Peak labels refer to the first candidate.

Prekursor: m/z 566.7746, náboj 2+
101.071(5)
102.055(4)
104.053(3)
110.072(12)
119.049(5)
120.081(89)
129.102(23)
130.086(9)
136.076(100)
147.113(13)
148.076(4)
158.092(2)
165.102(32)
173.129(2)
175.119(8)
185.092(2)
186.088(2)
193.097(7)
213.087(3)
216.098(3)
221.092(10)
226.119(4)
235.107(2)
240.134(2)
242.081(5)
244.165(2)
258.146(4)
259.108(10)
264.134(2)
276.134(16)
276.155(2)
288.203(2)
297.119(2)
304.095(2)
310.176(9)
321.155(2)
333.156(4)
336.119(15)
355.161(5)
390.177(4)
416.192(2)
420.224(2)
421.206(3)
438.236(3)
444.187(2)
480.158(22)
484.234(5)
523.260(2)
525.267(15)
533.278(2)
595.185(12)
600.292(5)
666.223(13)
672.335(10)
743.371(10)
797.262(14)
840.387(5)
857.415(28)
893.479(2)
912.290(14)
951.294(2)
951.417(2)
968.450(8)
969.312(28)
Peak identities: 136.076 imm. Y | 120.081 imm. F | 857.415 y7 | 129.102 y1-H2O | 276.134 b2 | 525.267 y4 | 147.113 y1 | 259.108 b2-NH3 | 743.371 y6 | 672.335 y5 | 130.086 y1-NH3 | 310.176 y2 | 968.450 y8-NH3 | 484.234 y8-H2O++ | 840.387 y7-NH3 | 101.071 imm. Q | 333.156 internal-NAF | 390.177 b3 | 216.098 internal-SQ | 438.236 y3 | 421.206 y3-NH3 | 235.107 internal-FS | 158.092 internal-NA-CO | 186.088 internal-NA | 444.187 b4-NH3 | 420.224 y3-H2O
Best candidate: FQNAFSQYK
Confidence in the match: 0.99
Formula: C53H73N13O15
Precursor mass error: -0.2 ppm
Intensity explained: 59%
Bonds covered: 7 of 8
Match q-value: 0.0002
Neutral mass: 1131.535 Da
Order not fixed by the main ion series: F1-Q2

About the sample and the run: The enzyme used for digestion was trypsin. Measured on Q Exactive HF-X.